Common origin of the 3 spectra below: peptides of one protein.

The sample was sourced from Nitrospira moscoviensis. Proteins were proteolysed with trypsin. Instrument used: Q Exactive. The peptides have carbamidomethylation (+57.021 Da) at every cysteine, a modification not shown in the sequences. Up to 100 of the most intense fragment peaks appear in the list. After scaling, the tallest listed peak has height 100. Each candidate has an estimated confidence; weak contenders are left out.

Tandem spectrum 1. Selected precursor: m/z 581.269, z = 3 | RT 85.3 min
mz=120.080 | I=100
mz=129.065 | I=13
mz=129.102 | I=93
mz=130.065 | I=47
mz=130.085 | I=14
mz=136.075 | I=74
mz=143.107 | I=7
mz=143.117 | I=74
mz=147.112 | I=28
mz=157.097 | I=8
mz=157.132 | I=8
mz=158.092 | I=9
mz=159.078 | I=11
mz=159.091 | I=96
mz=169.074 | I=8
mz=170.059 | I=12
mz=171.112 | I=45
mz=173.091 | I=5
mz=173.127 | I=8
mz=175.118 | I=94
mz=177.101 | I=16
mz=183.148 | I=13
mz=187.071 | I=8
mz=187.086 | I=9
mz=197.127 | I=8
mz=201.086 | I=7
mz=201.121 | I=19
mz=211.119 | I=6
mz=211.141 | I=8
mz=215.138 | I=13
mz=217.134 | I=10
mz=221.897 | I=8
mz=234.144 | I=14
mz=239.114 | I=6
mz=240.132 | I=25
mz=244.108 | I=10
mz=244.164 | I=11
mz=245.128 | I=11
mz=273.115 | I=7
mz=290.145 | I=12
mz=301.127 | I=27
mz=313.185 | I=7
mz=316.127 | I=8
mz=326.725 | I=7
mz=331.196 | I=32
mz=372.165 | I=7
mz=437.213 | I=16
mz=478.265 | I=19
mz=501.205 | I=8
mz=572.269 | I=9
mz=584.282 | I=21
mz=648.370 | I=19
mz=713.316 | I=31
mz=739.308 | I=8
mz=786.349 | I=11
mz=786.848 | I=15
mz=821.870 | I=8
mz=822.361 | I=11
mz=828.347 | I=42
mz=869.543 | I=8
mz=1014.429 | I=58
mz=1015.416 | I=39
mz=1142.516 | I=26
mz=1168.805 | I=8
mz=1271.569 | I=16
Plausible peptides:
- VAGGWEKWDEFFDR	0.99
Annotated peaks: y1+ at 175.118, y2+ at 290.145, y3+ at 437.213, y4+ at 584.282, y5+ at 713.316, y6+ at 828.347, y7+ at 1014.429, y8+ at 1142.516, y9+ at 1271.569, y12++ at 786.349, y13++ at 821.870, b2+ at 171.112, y1-NH3+ at 158.092, y2-NH3+ at 273.115, a2+ at 143.117, internal-AG at 129.065, internal-GW at 244.108, internal-GGW at 301.127, internal-WE at 316.127, internal-AGGW at 372.165, Imm-F at 120.080, Imm-W at 159.091, y12++ iso1 at 786.848

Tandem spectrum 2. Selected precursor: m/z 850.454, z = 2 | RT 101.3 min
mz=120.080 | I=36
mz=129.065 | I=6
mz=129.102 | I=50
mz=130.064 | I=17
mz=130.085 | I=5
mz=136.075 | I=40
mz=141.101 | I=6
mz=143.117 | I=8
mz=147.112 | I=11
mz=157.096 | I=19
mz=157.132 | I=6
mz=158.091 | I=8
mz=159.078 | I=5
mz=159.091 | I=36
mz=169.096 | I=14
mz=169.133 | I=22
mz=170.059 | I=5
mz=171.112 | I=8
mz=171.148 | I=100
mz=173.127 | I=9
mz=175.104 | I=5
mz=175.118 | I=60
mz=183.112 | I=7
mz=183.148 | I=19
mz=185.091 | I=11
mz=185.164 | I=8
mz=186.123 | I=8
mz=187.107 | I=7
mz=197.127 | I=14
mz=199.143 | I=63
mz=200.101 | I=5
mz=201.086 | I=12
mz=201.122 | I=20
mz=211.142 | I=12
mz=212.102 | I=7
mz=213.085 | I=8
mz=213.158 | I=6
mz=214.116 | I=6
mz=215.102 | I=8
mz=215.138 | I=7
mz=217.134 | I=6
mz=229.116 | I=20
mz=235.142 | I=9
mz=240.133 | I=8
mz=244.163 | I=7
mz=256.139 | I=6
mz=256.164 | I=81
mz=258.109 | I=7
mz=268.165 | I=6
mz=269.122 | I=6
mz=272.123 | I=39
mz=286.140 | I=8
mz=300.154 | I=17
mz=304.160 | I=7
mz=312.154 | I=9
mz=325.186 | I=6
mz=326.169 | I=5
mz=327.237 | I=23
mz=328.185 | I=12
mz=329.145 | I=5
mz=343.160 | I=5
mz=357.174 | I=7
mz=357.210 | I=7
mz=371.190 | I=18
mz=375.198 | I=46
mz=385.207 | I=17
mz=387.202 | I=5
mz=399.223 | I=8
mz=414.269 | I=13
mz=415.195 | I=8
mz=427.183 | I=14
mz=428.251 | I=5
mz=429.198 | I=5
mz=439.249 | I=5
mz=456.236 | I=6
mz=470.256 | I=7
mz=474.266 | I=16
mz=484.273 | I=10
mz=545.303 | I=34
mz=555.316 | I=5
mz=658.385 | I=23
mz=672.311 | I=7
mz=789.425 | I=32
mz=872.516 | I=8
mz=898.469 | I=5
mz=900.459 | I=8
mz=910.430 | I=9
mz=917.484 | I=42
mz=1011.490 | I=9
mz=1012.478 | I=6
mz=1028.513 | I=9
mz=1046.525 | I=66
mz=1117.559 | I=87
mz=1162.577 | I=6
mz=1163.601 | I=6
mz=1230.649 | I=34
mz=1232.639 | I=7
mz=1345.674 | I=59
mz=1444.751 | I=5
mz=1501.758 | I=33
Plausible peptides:
- VVGVDLAEQMLAVAER	0.99
Annotated peaks: y1+ at 175.118, y2+ at 304.160, y3+ at 375.198, y4+ at 474.266, y5+ at 545.303, y6+ at 658.385, y7+ at 789.425, y8+ at 917.484, y9+ at 1046.525, y10+ at 1117.559, y11+ at 1230.649, y12+ at 1345.674, y13+ at 1444.751, y14+ at 1501.758, b2+ at 199.143, b3+ at 256.164, b5+ at 470.256, y1-NH3+ at 158.091, y8-NH3+ at 900.459, y9-H2O+ at 1028.513, a2+ at 171.148, internal-VG-CO at 129.102, internal-AV-CO at 143.117, internal-VG at 157.096, internal-AV at 171.112, internal-VD-CO at 187.107, internal-AE at 201.086, internal-DL-CO at 201.122, internal-VD at 215.102, internal-DL at 229.116, internal-EQ at 258.109, internal-GVD at 272.123, internal-DLA at 300.154, internal-VDL at 328.185, internal-AEQ at 329.145, internal-VGVD at 371.190, internal-GVDL at 385.207, internal-VDLA at 399.223, internal-DLAE at 429.198

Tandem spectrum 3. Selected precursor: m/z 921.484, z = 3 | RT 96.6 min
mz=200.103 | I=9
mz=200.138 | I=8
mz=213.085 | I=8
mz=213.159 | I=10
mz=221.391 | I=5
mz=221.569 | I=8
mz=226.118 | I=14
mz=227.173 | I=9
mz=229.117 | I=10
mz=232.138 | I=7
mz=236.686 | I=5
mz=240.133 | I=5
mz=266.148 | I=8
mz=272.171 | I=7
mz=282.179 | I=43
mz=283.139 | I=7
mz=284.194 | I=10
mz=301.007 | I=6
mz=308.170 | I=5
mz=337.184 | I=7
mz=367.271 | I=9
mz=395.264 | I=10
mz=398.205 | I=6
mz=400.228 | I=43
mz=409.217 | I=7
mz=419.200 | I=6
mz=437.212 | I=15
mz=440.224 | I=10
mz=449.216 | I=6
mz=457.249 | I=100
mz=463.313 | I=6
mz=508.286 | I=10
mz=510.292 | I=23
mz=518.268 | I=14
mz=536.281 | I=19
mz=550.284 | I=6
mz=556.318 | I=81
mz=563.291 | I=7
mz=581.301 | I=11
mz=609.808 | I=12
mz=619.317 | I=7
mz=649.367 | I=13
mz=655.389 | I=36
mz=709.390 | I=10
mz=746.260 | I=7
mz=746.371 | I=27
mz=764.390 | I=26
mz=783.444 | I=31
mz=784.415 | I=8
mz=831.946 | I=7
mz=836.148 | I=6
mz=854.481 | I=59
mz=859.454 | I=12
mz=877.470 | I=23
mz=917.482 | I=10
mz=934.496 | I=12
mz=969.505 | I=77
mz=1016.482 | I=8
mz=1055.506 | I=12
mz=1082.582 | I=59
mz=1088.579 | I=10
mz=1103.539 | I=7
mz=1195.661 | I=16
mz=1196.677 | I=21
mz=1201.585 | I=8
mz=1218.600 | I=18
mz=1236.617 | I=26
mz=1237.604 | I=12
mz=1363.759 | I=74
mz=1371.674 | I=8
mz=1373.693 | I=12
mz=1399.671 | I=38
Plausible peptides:
- EGLHVLDLGSGTGYPALLDAQVVGPAGR	0.99
Annotated peaks: y2+ at 232.138, y4+ at 400.228, y5+ at 457.249, y6+ at 556.318, y7+ at 655.389, y8+ at 783.444, y9+ at 854.481, y10+ at 969.505, y11+ at 1082.582, y14+ at 1363.759, b4+ at 437.212, b5+ at 536.281, b6+ at 649.367, b7+ at 764.390, b8+ at 877.470, b9+ at 934.496, b13+ at 1236.617, b14+ at 1399.671, y5-NH3+ at 440.224, b4-H2O+ at 419.200, b5-H2O+ at 518.268, b12-H2O++ at 581.301, b13-H2O+ at 1218.600, b13-H2O++ at 609.808, a4+ at 409.217, a5+ at 508.286, internal-AQ at 200.103, internal-VL at 213.159, internal-GPA at 226.118, internal-LL at 227.173, internal-LD at 229.117, internal-PAL at 282.179, internal-GPAG at 283.139, internal-GLH at 308.170, internal-PALL at 395.264, internal-PALLD at 510.292

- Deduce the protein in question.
  Putative Ubiquinone/menaquinone biosynthesis methyltransferase UbiE (NITMOv2_4119, A0A0K2GHU6).

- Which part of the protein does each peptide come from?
  VAGGWEKWDEFFDR (21-34), EGLHVLDLGSGTGYPALLDAQVVGPAGR (51-78), VVGVDLAEQMLAVAER (79-94).

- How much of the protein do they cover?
  covered=58; length=286 residues; coverage=20%